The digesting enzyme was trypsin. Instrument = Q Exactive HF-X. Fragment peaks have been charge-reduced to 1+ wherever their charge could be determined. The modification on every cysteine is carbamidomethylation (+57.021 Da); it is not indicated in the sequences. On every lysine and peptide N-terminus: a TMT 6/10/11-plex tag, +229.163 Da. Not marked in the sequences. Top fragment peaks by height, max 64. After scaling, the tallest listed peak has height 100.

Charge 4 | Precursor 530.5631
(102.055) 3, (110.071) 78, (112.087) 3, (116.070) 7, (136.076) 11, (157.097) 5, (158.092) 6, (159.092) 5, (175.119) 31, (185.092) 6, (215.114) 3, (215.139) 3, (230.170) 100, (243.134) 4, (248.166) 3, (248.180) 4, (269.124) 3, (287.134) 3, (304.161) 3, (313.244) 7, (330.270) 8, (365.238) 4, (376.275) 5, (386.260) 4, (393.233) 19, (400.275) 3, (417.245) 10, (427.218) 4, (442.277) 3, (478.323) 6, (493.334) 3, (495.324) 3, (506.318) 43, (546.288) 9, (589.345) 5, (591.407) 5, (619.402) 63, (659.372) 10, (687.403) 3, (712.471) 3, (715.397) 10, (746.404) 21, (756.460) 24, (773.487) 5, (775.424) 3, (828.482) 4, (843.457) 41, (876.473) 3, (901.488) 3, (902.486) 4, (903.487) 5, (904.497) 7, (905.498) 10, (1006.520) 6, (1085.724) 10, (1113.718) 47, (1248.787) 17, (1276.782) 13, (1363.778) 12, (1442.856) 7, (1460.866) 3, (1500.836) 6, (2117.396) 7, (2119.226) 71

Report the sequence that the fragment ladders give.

Precursor m/z 530.5631, charge 4+, neutral mass 2118.223 Da.

y ladder from the C-terminus, baseline water + proton = 19.018:
y1 175.119: +156.101 = R
y2 304.161: +129.042 = E
y3 417.245: +113.084 = L/I
y4 546.288: +129.043 = E
y5 659.372: +113.084 = L/I
y6 746.404: +87.032 = S
y7 843.457: +97.053 = P
y8 1006.520: +163.063 = Y
y9 1363.778: +357.258 = K(+229.16)
y10 1500.836: +137.058 = H
End of the y ladder to MH+: 618.39 = residues not identified by this step

Here is the b series, read from the N-terminus and starting from a proton (1.007):
b1 393.233: +392.226 = Y with the terminal +229.16
b2 506.318: +113.085 = L/I
b3 619.402: +113.084 = L/I
b4 756.460: +137.058 = H
b5 1113.718: +357.258 = K(+229.16)
b6 1276.782: +163.064 = Y
b8 1460.866: +184.084 = tentatively P + S, order unknown

Answer: the peptide is YIIHKYPSLELER, with calculated mass 2118.224 Da. The masses do not tell L from I, so that choice is not read from the ladders.

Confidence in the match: 99%
Peak labels: E immonium 102.06, H immonium 110.07, R-NH3 immonium 112.09, Y immonium 136.08, internal-PS-CO 157.10, y1-NH3 158.09, y1 175.12, internal-PS 185.09, internal-LE-CO 215.14, intact tag 230.17, internal-LE 243.13, y2-NH3 287.13, y2 304.16, a1 365.24, b1 393.23, y3 417.25, internal-PSLE 427.22, a2 478.32, internal-HK 495.32, b2 506.32, y4 546.29, a3 591.41, b3 619.40, y5 659.37, y6 746.40, b4 756.46, y7 843.46, y8 1006.52, a5 1085.72, b5 1113.72, a6 1248.79, b6 1276.78, y9 1363.78, b8-H2O 1442.86, b8 1460.87, y10 1500.84, prec 2119.23